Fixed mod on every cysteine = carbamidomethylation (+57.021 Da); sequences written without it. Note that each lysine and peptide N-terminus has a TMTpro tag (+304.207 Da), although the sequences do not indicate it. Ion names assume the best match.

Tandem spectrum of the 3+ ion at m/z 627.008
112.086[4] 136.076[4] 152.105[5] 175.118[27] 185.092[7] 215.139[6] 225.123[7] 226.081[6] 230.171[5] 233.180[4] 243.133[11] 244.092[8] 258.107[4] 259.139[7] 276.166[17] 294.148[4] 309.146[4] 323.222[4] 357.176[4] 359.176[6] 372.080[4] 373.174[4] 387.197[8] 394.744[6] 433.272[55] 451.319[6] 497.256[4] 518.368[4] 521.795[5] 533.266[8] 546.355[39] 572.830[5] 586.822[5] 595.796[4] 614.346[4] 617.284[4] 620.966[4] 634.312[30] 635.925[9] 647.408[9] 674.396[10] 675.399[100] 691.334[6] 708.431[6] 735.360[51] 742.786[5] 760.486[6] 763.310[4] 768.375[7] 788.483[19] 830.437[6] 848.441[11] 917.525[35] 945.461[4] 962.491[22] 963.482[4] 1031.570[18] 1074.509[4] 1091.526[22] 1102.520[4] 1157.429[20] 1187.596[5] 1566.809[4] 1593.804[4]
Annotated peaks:
y1 +R	175.118
y2 +T	276.166
y4 +QE	533.266
y5 +T	634.312
y6 +T	735.360
y7 +L	848.441
y8 +N	962.491
y9 +E	1091.526
b1 +Q	433.272
b2 +L	546.355
b3 +E	675.399
b4 +L	788.483
b5 +E	917.525
b6 +N	1031.570
y2-NH3	259.139
y3-H2O	387.197
y5-NH3	617.284
y5-NH3²⁺	309.146
y6-H2O²⁺	359.176
y7-H2O	830.437
y8-NH3	945.461
y9-NH3	1074.509
y10-NH3	1187.596
a2	518.368
a3	647.408
a4	760.486
int(LT)	215.139
int(LE-H2O)	225.123
int(EN-H2O)	226.081
int(LE)	243.133
int(EN)	244.092
int(QE)	258.107
int(LEN)	357.176
Imm-R-NH3	112.086
Best match: QLELENLTTQETR (0.99)
Mods: only the fixed ones
Molecular formula: C73[13C]7H136N20[15N]2O29
Theoretical neutral mass: 1878.0019 Da
Intensity explained: 77%
Protein match: Tyrosine-protein phosphatase non-receptor type 1 (PTPN1, P18031)
Taxon: Homo sapiens
Measured neutral mass: 1878.002 Da
Order taken from the database: Q10-E11

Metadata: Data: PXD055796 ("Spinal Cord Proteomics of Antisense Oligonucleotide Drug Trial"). Organism: Homo sapiens. Recorded for this sample: run type: fraction series; material: spinal cord tissue; extract: high-pH reversed-phase peptide fraction; fraction: 58. The protein sample was treated with trypsin for digestion. MS/MS on Orbitrap Astral, fragmentation by HCD.